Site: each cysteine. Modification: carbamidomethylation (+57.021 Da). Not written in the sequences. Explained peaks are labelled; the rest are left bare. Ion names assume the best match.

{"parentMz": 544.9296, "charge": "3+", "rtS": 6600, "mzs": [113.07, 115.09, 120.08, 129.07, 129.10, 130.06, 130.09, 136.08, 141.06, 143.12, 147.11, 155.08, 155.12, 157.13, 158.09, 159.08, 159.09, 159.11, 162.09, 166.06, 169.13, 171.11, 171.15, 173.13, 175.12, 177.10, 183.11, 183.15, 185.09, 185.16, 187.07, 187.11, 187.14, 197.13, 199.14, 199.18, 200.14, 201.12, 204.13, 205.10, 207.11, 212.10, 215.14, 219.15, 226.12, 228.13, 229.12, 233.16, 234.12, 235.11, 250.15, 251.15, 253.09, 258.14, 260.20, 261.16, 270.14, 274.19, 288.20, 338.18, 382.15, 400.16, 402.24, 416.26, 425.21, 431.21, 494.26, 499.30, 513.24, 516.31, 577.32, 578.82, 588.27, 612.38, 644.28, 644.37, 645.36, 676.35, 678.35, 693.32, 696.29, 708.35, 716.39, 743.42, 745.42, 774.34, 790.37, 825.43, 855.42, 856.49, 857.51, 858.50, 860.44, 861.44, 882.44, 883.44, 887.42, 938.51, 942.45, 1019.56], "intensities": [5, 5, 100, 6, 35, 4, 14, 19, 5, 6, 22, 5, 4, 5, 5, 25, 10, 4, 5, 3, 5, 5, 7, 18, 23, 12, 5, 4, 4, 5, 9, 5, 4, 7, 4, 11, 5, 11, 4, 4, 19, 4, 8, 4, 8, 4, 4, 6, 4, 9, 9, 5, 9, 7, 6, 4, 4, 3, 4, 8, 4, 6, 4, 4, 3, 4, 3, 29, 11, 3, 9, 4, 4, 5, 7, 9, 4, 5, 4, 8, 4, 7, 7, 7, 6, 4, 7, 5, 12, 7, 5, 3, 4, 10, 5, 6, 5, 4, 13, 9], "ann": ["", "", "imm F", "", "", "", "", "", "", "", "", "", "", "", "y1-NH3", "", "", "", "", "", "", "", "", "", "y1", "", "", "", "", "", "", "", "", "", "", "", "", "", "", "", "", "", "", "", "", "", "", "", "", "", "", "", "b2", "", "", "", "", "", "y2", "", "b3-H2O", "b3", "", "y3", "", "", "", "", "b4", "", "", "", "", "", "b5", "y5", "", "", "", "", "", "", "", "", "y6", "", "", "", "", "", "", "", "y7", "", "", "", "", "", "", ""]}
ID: HDFLMEDTVEQLR
Assignment confidence: confident, 99%
Elemental formula: C70H109N19O24S
Monoisotopic mass: 1631.7614 Da
Precursor mass error: +3.4 ppm
Cleavages seen: 10 of 12
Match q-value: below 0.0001
Precursor neutral mass: 1631.767 Da
Order not shown by the fragments: H1-D2, V9-E10

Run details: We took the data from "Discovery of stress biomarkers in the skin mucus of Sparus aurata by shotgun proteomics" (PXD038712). The sample under study is from Sparus aurata. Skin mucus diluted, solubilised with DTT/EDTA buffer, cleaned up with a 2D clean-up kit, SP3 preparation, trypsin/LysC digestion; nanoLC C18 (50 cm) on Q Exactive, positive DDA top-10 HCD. Experimental condition: material: skin mucus; treatment: hypoxia. Proteins were subjected to digestion with trypsin. The instrument used was Q Exactive.